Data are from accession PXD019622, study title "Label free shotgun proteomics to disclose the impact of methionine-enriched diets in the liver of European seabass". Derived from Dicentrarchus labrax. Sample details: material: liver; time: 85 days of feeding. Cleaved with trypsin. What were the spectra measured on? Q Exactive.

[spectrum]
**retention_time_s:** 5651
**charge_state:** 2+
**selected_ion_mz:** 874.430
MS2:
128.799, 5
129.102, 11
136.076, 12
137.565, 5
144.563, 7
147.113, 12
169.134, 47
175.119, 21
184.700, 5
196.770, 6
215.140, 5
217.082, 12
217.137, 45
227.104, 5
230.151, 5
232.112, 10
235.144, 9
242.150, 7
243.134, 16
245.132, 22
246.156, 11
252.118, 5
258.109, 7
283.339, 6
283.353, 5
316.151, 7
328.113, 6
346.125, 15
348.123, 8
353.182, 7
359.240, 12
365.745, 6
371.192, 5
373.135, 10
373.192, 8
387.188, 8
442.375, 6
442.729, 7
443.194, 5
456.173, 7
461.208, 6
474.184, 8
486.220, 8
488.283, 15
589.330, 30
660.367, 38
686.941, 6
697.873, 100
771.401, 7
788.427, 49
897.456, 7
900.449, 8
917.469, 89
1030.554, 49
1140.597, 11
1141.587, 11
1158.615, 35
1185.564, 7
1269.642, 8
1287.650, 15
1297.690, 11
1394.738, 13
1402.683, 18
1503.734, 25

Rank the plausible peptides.
LMTDEQLEQATELAR
Match confidence: 99%
Other possibilities: nothing close

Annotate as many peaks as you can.
y1 175.119, internal LE-28 215.140, internal TD 217.082, a2 217.137, internal QL 242.150, internal LE 243.134, b2 245.132, y2 246.156, internal EQ 258.109, internal TDE-18 328.113, internal TDE 346.125, internal MTD 348.123, internal EQL-18 353.182, y3 359.240, internal EQL 371.192, internal DEQ 373.135, b4-18 443.194, b4 461.208, internal TDEQ 474.184, internal DEQL 486.220, y4 488.283, y5 589.330, y6 660.367, y7-17 771.401, y7 788.427, y8-17 900.449, y8 917.469, y9 1030.554, y10-18 1140.597, y10-17 1141.587, y10 1158.615, y11-18 1269.642, y11 1287.650, y12 1402.683, y13 1503.734